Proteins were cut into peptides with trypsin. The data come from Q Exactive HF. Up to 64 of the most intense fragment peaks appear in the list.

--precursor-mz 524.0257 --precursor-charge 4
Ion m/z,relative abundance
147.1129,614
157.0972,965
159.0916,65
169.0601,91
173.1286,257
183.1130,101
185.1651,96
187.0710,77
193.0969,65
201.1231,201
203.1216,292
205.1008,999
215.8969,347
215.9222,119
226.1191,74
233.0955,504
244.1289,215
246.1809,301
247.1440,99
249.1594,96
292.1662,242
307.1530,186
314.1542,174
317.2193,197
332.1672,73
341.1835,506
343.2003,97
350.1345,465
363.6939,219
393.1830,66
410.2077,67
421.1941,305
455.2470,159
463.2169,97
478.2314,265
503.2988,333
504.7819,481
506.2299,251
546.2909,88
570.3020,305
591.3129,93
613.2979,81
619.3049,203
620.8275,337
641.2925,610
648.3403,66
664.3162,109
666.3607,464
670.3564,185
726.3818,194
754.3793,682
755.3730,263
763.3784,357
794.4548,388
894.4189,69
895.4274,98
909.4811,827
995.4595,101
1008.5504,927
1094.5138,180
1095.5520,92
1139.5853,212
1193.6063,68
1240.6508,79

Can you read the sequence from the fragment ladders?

Neutral mass 2092.074 Da (precursor m/z 524.0257, 4+).

y ions, from the C-terminus, starting at water plus a proton (19.018):
y1 147.1129: +128.0951 = K
y2 246.1809: +99.0680 = V
y3 317.2193: +71.0384 = A
y4 503.2988: +186.0795 = W
y5 666.3607: +163.0619 = Y
y6 794.4548: +128.0941 = K
y7 909.4811: +115.0263 = D
y8 1008.5504: +99.0693 = V
y9 1139.5853: +131.0349 = M
y10 1240.6508: +101.0655 = T
From: last y ion; to: whole peptide (MH+); difference: 852.43 = residues not identified by this step

b series, N-terminal end first, starting from the mass of a proton (1.007):
b2 292.1662: +291.1589 = a gap consistent with K + Y
b? 478.2314: +186.0652 = a gap consistent with W, or A + D, or E + G
b? 641.2925: +163.0611 = Y
b? 754.3793: +113.0868 = L/I

Across the two ladders, b 754.3793 to the complement of y 1240.6508: 99.06 = V

Sequence with mass gaps: <291.1589><186.0652>YLVTMVDKYWAVK. I and L are not distinguished.

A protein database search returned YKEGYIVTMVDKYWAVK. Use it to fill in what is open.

YK weighs 291.158, for the gap of 291.1589.
EG weighs 186.064, for the gap of 186.0652.
Total: 2092.070 Da calculated, 2092.074 Da from the precursor.

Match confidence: 0.99
Peak identities: 147.1129 y1; 159.0916 imm W; 169.0601 int(EG-H2O); 173.1286 int(VT-CO); 183.1130 int(VT-H2O); 187.0710 int(EG); 201.1231 int(VT); 205.1008 int(TM-CO); 233.0955 int(TM); 244.1289 int(DK); 246.1809 y2; 292.1662 b2; 314.1542 int(VTM-H2O); 317.2193 y3; 332.1672 int(VTM); 343.2003 int(VDK); 350.1345 int(EGY); 455.2470 y7(2+); 463.2169 int(EGYI); 478.2314 b4; 503.2988 y4; 504.7819 y8(2+); 570.3020 y9(2+); 613.2979 a5; 620.8275 y10(2+); 641.2925 b5; 666.3607 y5; 670.3564 y11(2+); 726.3818 a6; 754.3793 b6; 794.4548 y6; 909.4811 y7; 1008.5504 y8; 1139.5853 y9; 1240.6508 y10